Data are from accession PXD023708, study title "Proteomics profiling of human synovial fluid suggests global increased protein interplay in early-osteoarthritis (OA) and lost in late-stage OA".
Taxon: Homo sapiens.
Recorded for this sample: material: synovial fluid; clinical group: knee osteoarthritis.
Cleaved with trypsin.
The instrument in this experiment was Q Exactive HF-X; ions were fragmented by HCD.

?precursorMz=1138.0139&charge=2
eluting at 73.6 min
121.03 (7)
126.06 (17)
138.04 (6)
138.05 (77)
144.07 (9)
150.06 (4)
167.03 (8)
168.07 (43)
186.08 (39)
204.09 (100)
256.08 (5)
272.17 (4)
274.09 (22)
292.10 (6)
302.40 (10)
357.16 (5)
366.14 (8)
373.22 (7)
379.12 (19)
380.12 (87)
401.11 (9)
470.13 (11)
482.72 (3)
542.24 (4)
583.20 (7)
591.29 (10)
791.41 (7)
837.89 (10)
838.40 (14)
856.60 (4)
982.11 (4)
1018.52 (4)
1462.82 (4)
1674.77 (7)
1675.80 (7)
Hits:
1. (pyro)-QEC(cam)SIPVC(cam)GQDQVTVAM(ox)TPR (0.90)
Mods: cyclisation to pyroglutamate on the N-terminus, carbamidomethylation on C3, carbamidomethylation on C8 and oxidation on M17
Elemental formula: C92H151N27O34S3
Calculated monoisotopic mass: 2274.0079 Da
Error: +2.4 ppm
Bond coverage: 7 of 19
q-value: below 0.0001
From protein: Prothrombin (F2, P00734)
Position in protein: 179-198
Protein's organism: Homo sapiens
Order not fixed by the main ion series: Q1-C3, S4-I5, P6-D11, Q12-V13, T14-V15, A16-M17, P19-R20
Labelled peaks:
ion	m/z
b4-H2O	470.13
y15^2	837.89
y5	591.29
b3	401.11
y15	1674.77
y3	373.22
y7	791.41
y2	272.17
y9	1018.52